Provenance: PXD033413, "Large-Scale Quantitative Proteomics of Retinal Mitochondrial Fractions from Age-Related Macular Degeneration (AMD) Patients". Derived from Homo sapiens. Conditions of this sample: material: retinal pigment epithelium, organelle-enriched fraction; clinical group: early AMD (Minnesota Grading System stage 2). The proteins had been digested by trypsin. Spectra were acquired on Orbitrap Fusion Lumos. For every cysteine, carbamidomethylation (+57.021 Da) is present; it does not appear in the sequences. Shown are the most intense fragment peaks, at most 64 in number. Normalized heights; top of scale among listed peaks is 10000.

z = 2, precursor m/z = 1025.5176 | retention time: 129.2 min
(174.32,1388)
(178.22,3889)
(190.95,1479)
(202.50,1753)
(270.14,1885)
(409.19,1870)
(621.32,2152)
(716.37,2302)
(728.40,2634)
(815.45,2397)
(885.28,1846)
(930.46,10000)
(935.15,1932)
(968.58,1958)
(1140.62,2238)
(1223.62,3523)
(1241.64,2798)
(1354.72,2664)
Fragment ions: b6 = 716.37 | b7 +V = 815.45 | b8 +D = 930.46 | b10 +PL = 1140.62 | b11 +T = 1241.64 | b11(2+) = 621.32 | b12 +I = 1354.72 | b13(2+) +T = 728.40 | b11-H2O = 1223.62
Leading candidate: YRIPADVDPLTITSSLSSD 90%
Molecular formula: C89H144N22O33
Monoisotopic mass: 2049.0266 Da
Error: -2.9 ppm
Backbone bonds with an ion: 7 of 18
Protein match: Alpha-crystallin B chain (CRYAB, P02511)
Location: 122-140
Taxon: Homo sapiens
Precursor neutral mass: 2049.021 Da
Stretches of unproven order: Y1-D6, P9-L10, S14-D19